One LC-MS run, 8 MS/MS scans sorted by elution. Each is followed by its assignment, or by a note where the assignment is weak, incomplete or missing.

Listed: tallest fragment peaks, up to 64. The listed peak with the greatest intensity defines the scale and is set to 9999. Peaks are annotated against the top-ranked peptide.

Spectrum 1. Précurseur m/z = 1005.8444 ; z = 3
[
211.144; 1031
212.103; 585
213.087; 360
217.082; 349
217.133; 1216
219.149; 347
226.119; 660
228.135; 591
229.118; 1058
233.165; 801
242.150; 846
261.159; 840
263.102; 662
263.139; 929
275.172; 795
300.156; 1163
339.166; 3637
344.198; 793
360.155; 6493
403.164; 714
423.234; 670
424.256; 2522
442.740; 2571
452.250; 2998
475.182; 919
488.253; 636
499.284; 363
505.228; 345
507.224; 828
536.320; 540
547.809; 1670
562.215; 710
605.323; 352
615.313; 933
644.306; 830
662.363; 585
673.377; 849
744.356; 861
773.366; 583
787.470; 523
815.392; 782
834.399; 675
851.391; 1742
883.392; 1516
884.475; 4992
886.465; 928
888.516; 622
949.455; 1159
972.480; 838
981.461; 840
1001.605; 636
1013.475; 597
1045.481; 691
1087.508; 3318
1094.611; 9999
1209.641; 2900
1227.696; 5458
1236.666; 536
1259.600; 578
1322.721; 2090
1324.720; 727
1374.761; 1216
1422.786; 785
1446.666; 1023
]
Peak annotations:
* 423.234 = y3 +FTR
* 536.320 = y4 +L
* 673.377 = y5 +H
* 884.475 = y7 +PN
* 442.740 = y7++
* 499.284 = y8++ +L
* 1094.611 = y9 +P
* 547.809 = y9++
* 1209.641 = y10 +D
* 605.323 = y10++
* 1322.721 = y11 +I
* 403.164 = b4
* 644.306 = b6 +LQ
* 972.480 = b9 +QLS
* 1087.508 = b10 +D
* 1446.666 = b13 +PFD
* 339.166 = b4-CH4SO
* 452.250 = b5-CH4SO
* 228.135 = a3
* 360.155 = int DPF
* 475.182 = int DPFD
* 507.224 = int PFDF
Sequence: APSM(+15.99)LQQLSDPFDFVIDPLPNHLFTR at M+1 [near certain, 98%]

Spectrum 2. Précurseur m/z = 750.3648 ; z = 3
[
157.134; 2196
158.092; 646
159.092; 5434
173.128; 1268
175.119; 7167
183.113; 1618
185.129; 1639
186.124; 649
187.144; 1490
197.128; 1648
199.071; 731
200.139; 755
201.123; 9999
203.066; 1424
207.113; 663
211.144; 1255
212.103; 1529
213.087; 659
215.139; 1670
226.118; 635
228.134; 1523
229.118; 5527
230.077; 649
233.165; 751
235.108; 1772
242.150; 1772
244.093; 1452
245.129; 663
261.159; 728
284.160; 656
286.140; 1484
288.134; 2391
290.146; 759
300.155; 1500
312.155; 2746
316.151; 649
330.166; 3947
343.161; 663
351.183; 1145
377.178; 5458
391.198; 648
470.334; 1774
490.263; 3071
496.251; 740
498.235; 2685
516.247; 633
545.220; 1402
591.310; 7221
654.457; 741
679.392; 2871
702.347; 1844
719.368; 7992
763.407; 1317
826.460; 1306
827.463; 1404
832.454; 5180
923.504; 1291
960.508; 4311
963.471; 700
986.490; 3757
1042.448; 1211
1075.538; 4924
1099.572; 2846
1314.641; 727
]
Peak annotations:
* 175.119 = y1 +R
* 290.146 = y2 +D
* 377.178 = y3 +S
* 490.263 = y4 +I
* 591.310 = y5 +T
* 719.368 = y6 +Q
* 832.454 = y7 +L
* 960.508 = y9 +GA
* 1075.538 = y10 +D
* 229.118 = b2 +DL
* 330.166 = b3 +T
* 516.247 = b4 +W
* 158.092 = y1-NH3
* 702.347 = y6-NH3
* 351.183 = y6-H2O++
* 312.155 = b3-H2O
* 498.235 = b4-H2O
* 1042.448 = b9-H2O
* 201.123 = a2
* 157.134 = int AL-CO
* 185.129 = int AL
* 187.144 = int LT-CO
* 197.128 = int LT-H2O
* 200.139 = int NI-CO
* 203.066 = int DS
* 215.139 = int LT
* 228.134 = int NI
* 230.077 = int DN
* 242.150 = int LQ
* 244.093 = int DGA
* 286.140 = int IDG
* 288.134 = int TW
* 316.151 = int LDS
* 343.161 = int DNI
* 159.092 = immonium W
Sequence: DLTWLDSDNIDGALQTISDR at M+1 [near certain, 99%]

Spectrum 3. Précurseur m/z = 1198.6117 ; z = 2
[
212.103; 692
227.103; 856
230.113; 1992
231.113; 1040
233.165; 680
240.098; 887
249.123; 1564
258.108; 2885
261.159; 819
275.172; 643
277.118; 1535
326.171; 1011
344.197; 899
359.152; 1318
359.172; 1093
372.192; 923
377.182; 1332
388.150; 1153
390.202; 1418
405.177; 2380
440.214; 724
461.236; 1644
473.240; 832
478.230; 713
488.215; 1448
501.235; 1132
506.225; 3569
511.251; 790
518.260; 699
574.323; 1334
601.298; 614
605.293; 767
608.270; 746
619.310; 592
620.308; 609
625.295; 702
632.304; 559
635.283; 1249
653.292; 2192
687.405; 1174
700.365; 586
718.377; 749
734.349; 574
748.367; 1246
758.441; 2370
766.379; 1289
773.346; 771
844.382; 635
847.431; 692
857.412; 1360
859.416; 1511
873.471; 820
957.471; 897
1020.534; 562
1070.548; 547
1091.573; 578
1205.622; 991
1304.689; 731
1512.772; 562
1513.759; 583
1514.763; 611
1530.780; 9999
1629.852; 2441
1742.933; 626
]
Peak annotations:
* 275.172 = y2 +QK
* 461.236 = y4 +GE
* 574.323 = y5 +L
* 687.405 = y6 +L
* 758.441 = y7 +A
* 873.471 = y8 +D
* 1020.534 = y9 +F
* 1091.573 = y10 +A
* 1205.622 = y11 +N
* 1304.689 = y12 +V
* 1530.780 = y14 +PE
* 1629.852 = y15 +V
* 1742.933 = y16 +I
* 249.123 = b2 +FT
* 377.182 = b3 +Q
* 506.225 = b4 +E
* 653.292 = b5 +F
* 766.379 = b6 +I
* 1512.772 = y14-H2O
* 1513.759 = y14-NH3
* 231.113 = b2-H2O
* 359.172 = b3-H2O
* 488.215 = b4-H2O
* 635.283 = b5-H2O
* 748.367 = b6-H2O
* 847.431 = b7-H2O
* 478.230 = a4
* 625.295 = a5
* 212.103 = int TQ-H2O
* 227.103 = int PE
* 230.113 = int TQ
* 233.165 = int FI-CO
* 240.098 = int QE-H2O
* 258.108 = int QE
* 261.159 = int FI
* 277.118 = int EF
* 326.171 = int VPE
* 372.192 = int EFI-H2O
* 390.202 = int EFI
* 405.177 = int QEF
* 440.214 = int PEVN
* 511.251 = int PEVNA
* 518.260 = int QEFI
* 1514.763 = y14-NH3 M+1
Sequence: FTQEFIVPEVNAFDALLGEQK at M+1 [near certain, 99%]

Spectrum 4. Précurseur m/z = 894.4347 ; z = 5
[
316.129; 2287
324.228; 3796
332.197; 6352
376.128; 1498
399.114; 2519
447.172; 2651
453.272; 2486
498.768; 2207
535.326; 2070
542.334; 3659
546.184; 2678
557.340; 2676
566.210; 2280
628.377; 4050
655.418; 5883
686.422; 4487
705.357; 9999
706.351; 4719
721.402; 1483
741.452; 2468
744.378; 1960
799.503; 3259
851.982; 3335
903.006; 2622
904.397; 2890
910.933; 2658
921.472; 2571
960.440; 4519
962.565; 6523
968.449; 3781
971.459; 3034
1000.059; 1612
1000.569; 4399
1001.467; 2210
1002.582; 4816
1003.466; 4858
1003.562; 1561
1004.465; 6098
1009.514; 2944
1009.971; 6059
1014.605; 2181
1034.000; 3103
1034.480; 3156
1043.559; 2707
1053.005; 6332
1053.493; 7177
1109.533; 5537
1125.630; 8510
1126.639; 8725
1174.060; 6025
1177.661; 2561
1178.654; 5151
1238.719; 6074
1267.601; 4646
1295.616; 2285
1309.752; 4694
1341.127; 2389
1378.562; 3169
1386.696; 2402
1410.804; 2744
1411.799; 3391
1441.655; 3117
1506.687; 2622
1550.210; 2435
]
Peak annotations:
* 705.357 = y6
* 971.459 = y8 +EH
* 1003.466 = y17++
* 1053.005 = y18++ +V
* 1109.533 = y19++ +I
* 1174.060 = y20++ +E
* 1441.655 = y24++
* 1004.465 = y25+++ +E
* 332.197 = b3 +FIA
* 542.334 = b5 +PL
* 655.418 = b6 +L
* 324.228 = int PLL
* 453.272 = int PLLE
Sequence: FIAPLLEQQTQVSESDFWEIVADSVKDYQQEHPQFDAK at M+2 [long shot, 25%]; FIAPLLEQQTQVSESDFWEIVADSVKDYQ(+0.98)QEHPQFDAK at M+1 [long shot, 25%]; FIAPLLEQQTQVSESDFWEIVADSVKDYQQ(+0.98)EHPQFDAK at M+1 [long shot, 20%]; FIAPLLEQQTQ(+0.98)VSESDFWEIVADSVKDYQQEHPQFDAK at M+1 [long shot, 5%]
The 1 Da shift has two readings: isotope or deamidation.

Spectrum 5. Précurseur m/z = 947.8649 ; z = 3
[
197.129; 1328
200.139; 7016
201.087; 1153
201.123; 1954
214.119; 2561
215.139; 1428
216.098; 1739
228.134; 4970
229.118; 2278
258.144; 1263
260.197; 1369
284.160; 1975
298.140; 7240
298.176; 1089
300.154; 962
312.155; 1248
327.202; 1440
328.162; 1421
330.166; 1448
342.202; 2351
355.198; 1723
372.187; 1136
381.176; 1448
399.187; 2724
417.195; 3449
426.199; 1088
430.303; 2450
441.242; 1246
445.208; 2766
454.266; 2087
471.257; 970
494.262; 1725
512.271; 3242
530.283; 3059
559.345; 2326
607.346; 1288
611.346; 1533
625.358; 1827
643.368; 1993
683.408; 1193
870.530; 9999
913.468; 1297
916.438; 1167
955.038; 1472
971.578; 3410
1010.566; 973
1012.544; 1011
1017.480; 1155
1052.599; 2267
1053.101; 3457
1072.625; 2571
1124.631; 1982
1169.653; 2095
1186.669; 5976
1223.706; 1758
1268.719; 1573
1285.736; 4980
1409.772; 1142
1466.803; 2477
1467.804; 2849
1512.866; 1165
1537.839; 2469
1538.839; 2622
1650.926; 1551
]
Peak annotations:
* 260.197 = y2 +LK
* 430.303 = y4 +GL
* 559.345 = y5 +E
* 870.530 = y8 +PTI
* 971.578 = y9 +T
* 1072.625 = y10 +T
* 1186.669 = y11 +N
* 1285.736 = y12 +V
* 1512.866 = y14 +NI
* 417.195 = b4
* 530.283 = b5 +L
* 643.368 = b6 +L
* 1169.653 = y11-NH3
* 1268.719 = y12-NH3
* 284.160 = b3-H2O
* 399.187 = b4-H2O
* 512.271 = b5-H2O
* 625.358 = b6-H2O
* 258.144 = int SGI
* 300.154 = int TTP
* 312.155 = int TLD-H2O
* 327.202 = int INV
* 328.162 = int NVN
* 330.166 = int TLD
* 342.202 = int LDL
* 372.187 = int SGIN
* 441.242 = int INVN
Sequence: STLDLLSQSGINVNIVNTTPTIEGLLK at M+1 [very likely, 85%]

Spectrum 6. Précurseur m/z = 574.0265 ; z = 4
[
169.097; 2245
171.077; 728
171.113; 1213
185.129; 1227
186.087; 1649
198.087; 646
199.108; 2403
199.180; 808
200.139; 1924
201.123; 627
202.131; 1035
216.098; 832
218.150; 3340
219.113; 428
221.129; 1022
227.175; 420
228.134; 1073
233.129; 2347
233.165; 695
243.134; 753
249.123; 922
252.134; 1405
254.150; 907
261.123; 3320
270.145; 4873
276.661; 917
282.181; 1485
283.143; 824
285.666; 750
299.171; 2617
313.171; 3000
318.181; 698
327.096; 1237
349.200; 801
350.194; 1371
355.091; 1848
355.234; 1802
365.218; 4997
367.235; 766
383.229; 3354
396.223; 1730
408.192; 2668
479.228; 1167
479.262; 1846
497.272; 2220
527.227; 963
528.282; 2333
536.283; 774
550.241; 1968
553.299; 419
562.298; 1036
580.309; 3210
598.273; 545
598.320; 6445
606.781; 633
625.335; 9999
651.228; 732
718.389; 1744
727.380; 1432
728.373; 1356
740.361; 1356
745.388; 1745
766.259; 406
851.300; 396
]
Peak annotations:
* 580.309 = y10++
* 350.194 = y6-H2O++
Sequence: YSIFEDYVDQQSVISNDLR at M+2 [toss-up, 45%]

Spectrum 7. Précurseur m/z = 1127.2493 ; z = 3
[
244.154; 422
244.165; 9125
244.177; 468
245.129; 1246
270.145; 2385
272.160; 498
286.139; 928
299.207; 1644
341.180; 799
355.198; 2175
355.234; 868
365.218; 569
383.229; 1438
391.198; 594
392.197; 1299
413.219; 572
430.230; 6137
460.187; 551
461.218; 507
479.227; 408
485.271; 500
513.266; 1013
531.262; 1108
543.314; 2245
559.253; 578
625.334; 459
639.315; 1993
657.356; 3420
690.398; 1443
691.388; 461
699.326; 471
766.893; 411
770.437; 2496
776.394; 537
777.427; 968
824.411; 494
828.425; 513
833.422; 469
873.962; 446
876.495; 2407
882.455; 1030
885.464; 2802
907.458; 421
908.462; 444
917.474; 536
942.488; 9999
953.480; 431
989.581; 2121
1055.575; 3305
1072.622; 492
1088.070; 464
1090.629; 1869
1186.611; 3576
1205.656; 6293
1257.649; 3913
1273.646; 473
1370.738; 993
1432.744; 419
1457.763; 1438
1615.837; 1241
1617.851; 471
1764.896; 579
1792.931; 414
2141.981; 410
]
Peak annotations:
* 244.165 = y2 +PK
* 430.230 = y4 +GE
* 543.314 = y5 +I
* 272.160 = y5++
* 657.356 = y6 +N
* 770.437 = y7 +I
* 885.464 = y8 +D
* 942.488 = y9 +G
* 1055.575 = y10 +L
* 1186.611 = y11 +M
* 1257.649 = y12 +A
* 1370.738 = y13 +L
* 1457.763 = y14 +S
* 1615.837 = y16 +SA
* 299.207 = b3 +KGL
* 690.398 = b6 +PFF
* 777.427 = b7 +S
* 876.495 = b8 +V
* 989.581 = b9 +L
* 1090.629 = b10 +T
* 1205.656 = b11 +D
* 882.455 = b17++
* 355.198 = y3-H2O
* 1072.622 = b10-H2O
* 766.893 = b14-H2O++
* 824.411 = b16-NH3++
* 245.129 = int PF
* 286.139 = int LGD
* 392.197 = int PFF
* 460.187 = int PTM(+15.99)GG
* 479.227 = int PFFS
* 559.253 = int PTM(+15.99)GGV
Sequence: KGLPFFSVLTDPTM(+15.99)GGVSASLAMLGDINIGEPK at M+1 [near certain, 99%]

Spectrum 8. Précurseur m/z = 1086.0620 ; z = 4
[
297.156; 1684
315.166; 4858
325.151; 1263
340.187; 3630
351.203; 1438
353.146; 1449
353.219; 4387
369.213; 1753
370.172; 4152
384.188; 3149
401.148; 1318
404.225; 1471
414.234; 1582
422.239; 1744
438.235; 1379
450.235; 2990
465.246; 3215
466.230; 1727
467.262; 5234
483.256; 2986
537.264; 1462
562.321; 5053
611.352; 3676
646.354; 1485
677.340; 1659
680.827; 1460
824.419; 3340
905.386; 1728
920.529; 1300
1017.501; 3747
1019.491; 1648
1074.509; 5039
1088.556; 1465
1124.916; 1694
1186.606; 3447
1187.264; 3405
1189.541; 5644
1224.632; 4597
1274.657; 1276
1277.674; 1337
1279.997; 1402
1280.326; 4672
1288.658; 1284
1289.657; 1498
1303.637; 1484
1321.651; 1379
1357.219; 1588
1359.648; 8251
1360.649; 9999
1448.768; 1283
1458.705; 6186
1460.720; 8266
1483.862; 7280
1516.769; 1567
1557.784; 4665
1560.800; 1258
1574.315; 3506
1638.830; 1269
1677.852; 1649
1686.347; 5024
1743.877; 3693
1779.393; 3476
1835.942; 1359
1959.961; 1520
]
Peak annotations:
* 562.321 = y5
* 677.340 = y6 +D
* 824.419 = y7 +F
* 1074.509 = y9 +SY
* 1189.541 = y10 +D
* 1359.648 = y12 +GI
* 1458.705 = y13 +V
* 1557.784 = y14 +V
* 1288.658 = y23++
* 1516.769 = y27++
* 1686.347 = y30++ +PEL
* 1743.877 = y31++ +N(+0.98)
* 1779.393 = y32++ +A
* 1186.606 = y32+++
* 1835.942 = y33++ +L
* 1280.326 = y35+++ +PA
* 414.234 = b4
* 1677.852 = y30-NH3++
* 483.256 = b5-H2O
* 1289.657 = b13-H2O
* 297.156 = int SIN-H2O
* 315.166 = int SIN
* 340.187 = int PEL
* 353.219 = int PALA
* 369.213 = int SPAL
* 370.172 = int NSPA
* 1360.649 = y12 M+1
Sequence: VSINSPALAN(+0.98)PELITELADKFGVQC(+57.02)IVVGIDSYFDKETGK at M+2 [likely, 65%]; VSINSPALANPELITELADKFGVQ(+0.98)C(+57.02)IVVGIDSYFDKETGK at M+2 [long shot, 15%]; VSINSPALANPELITELADKFGVQC(+57.02)IVVGIDSYFDKETGK at M+3 [long shot, 5%]
The 1 Da shift has two readings: isotope or deamidation.

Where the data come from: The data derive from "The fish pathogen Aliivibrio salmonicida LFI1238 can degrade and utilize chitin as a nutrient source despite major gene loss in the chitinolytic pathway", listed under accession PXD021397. The sample analysed here came from Aliivibrio salmonicida LFI1238. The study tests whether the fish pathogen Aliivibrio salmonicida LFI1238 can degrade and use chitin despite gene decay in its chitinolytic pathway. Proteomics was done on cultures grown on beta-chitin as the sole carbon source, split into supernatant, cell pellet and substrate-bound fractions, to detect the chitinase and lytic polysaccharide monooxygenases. The digesting enzyme was trypsin. The fragmentation method was HCD, and the measurements were made on Q Exactive.